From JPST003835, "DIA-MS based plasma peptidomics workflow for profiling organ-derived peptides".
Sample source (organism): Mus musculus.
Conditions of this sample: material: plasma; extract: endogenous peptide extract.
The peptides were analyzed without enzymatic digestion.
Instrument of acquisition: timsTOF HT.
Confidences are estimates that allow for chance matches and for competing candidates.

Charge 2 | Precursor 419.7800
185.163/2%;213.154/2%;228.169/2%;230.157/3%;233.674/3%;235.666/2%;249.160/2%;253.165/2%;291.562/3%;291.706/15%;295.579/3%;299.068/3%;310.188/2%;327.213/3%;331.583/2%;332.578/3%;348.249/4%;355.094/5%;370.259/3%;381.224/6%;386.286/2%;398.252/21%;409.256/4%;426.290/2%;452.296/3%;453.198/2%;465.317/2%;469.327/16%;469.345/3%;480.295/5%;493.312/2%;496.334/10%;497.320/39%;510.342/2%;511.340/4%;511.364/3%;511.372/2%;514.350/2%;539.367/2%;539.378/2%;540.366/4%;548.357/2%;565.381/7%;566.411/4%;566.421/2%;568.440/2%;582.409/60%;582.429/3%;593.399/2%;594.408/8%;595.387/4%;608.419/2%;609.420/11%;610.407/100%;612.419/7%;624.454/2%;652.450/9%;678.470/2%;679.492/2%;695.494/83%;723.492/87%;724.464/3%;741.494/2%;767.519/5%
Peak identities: 610.407 [b5], 723.492 [b6], 695.494 [a6], 582.409 [a5], 497.320 [b4], 398.252 [b3], 469.327 [a4], 381.224 [b3-NH3], 480.295 [b4-NH3], 370.259 [a3], 249.160 [b4++]
Rank 1: RQLVLLP
Chance of being right: 30%
Not ruled out: AGLRVLLP [30%]; something else [40%]
Precursor neutral mass: 837.545 Da